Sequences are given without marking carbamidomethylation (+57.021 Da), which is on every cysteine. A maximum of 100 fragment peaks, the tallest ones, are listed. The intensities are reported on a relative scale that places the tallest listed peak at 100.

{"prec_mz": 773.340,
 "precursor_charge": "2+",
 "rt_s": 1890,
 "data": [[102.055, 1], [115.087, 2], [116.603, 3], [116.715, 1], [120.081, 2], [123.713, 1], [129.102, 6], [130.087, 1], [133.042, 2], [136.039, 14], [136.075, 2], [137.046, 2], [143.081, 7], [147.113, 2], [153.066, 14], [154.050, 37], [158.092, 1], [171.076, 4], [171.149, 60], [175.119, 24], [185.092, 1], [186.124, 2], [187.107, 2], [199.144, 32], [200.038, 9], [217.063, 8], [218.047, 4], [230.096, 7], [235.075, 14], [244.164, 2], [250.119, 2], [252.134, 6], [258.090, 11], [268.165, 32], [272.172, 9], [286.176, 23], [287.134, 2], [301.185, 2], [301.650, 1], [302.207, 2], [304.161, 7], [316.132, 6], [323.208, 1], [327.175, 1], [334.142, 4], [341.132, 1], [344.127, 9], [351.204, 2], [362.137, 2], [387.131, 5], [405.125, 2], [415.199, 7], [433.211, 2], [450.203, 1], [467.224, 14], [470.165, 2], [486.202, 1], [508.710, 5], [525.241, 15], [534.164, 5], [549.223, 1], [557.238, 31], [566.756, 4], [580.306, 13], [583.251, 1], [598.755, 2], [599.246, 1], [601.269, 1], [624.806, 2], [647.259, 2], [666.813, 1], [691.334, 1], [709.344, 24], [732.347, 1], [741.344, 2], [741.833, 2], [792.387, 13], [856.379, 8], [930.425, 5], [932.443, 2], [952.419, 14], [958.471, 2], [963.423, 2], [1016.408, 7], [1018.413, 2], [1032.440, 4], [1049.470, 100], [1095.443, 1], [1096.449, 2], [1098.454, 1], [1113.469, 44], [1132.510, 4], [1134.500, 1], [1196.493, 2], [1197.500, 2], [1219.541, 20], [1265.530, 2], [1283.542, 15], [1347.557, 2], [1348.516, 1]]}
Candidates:
#1 VVSM[Oxidation]PCM[Oxidation]ELYER (confidence 0.99)
Calculated monoisotopic mass: 1544.6673 Da
Share of listed intensity explained: 70%
Bond coverage: 10 of 11
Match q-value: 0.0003
Peak labels: {"imm E": 102.06, "imm C(cam)": 133.04, "imm Y": 136.08, "y1-NH3": 158.09, "a2": 171.15, "y1": 175.12, "int. VS": 187.11, "b2": 199.14, "int. SM[Oxidation]-H2O": 217.06, "int. PC-CO": 230.10, "int. SM[Oxidation]": 235.08, "int. PC": 258.09, "b3-H2O": 268.17, "b3": 286.18, "y2-NH3": 287.13, "y2": 304.16, "int. VSM[Oxidation]-H2O": 316.13, "int. VSM[Oxidation]": 334.14, "int. M[Oxidation]PC": 405.13, "b4-H2O": 415.20, "b4": 433.21, "y3-NH3": 450.20, "y3": 467.22, "y7 2+": 508.71, "y8-CH4SO 2+": 525.24, "y8 2+": 557.24, "y4": 580.31, "y5-H2O": 691.33, "y5": 709.34, "precursor-CH4SO 2+": 741.34, "y6-CH4SO": 792.39, "y6": 856.38, "y7-CH4SO": 952.42, "y7": 1016.41, "y8-CH4SO": 1049.47, "y8-NH3": 1096.45, "y8": 1113.47, "y10-CH4SO": 1283.54}

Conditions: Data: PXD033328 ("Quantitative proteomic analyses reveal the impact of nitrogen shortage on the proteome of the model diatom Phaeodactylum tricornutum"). The sample was sourced from Phaeodactylum tricornutum. Recorded for this sample: strain: Pt1 CCMP2561; material: cells; time: 7 days. Digestion of the proteins employed trypsin. MS2 spectra: HCD, acquired on Q Exactive HF.